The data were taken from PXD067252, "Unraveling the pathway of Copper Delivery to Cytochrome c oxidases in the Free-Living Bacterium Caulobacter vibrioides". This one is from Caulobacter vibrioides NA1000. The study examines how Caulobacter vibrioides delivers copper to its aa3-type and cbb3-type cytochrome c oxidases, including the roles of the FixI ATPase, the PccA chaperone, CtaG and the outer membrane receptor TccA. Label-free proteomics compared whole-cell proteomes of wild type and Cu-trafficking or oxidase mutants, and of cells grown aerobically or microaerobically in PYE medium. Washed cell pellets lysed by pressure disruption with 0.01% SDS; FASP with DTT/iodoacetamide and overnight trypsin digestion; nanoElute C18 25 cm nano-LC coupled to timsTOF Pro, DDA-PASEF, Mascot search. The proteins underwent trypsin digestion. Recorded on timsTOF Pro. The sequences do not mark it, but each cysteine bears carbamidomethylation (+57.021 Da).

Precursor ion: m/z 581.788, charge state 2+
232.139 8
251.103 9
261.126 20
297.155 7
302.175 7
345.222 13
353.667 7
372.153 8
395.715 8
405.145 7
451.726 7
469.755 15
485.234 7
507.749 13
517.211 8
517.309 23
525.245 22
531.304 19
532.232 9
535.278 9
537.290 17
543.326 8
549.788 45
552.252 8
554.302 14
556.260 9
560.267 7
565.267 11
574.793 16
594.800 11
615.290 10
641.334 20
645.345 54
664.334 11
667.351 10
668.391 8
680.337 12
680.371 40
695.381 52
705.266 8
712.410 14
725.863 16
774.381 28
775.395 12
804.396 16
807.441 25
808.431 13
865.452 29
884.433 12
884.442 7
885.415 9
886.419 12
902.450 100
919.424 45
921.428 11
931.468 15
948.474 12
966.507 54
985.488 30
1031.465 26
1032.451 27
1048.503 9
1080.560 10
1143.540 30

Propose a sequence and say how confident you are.
LM[Oxidation]QENWIGR - confident, 99%

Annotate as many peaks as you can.
y2	232.139
b2	261.126
y3	345.222
b3-NH3	372.153
M[Oxidation]QE internal	405.145
y7++	451.726
y8++	525.245
y4	531.304
p-CH4SO++	549.788
y5	645.345
y6	774.381
y7-H2O	884.433
y7-NH3	885.415
y7	902.450
y8-CH4SO	985.488
y8-H2O	1031.465
y8-NH3	1032.451